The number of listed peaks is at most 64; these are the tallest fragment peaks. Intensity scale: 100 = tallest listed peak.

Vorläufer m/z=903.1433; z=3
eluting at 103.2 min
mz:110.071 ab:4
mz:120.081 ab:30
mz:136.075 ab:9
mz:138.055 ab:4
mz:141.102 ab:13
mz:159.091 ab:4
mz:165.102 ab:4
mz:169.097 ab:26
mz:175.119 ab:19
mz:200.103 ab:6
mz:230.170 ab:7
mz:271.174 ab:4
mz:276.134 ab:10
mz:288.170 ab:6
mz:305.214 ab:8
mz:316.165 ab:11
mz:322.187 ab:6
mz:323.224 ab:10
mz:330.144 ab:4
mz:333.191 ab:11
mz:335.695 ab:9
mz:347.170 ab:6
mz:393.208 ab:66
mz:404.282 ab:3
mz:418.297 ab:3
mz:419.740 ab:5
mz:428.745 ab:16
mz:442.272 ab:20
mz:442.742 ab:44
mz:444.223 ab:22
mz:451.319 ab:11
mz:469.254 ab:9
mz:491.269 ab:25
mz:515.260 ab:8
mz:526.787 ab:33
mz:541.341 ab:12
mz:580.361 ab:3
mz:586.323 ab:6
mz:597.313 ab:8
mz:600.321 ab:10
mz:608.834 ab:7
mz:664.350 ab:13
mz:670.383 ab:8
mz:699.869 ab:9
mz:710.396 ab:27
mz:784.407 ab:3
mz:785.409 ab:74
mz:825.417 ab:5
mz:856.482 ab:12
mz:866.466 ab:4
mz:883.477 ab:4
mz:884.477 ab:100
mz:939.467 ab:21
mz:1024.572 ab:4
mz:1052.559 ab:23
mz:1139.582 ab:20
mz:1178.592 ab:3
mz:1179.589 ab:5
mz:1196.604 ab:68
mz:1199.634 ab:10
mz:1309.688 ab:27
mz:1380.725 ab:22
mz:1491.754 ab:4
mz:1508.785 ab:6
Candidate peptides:
1) [+304.2071]-HVEDVPAFQALGSLNDLQFFR (0.99)
Calculated monoisotopic mass: 2706.4090 Da; Error: -0.4 ppm; Bond coverage: 19 of 20; Order taken from the database: S13-L14
Annotation:
175.119  y1
322.187  y2
469.254  y3
597.313  y4
710.396  y5
825.417  y6
939.467  y7
1139.582  y9
1196.604  y10
1309.688  y11
1380.725  y12
1508.785  y13
442.272  b1
541.341  b2
271.174  b2(2+)
670.383  b3
335.695  b3(2+)
785.409  b4
393.208  b4(2+)
884.477  b5
442.742  b5(2+)
491.269  b6(2+)
1052.559  b7
526.787  b7(2+)
1199.634  b8
600.321  b8(2+)
664.350  b9(2+)
699.869  b10(2+)
1178.592  y10-H2O
1491.754  y13-NH3
866.466  b5-H2O
856.482  a5
1024.572  a7
141.102  int(PA-CO)
169.097  int(PA)
200.103  int(QA)
276.134  int(FQ)
316.165  int(PAF)
347.170  int(AFQ)
444.223  int(PAFQ)
515.260  int(PAFQA)
110.071  Imm-H
120.081  Imm-F
305.214  whole tag

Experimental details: Species: Homo sapiens. Digestion was done with trypsin. Acquisition details: instrument Orbitrap Exploris 480, fragmentation HCD.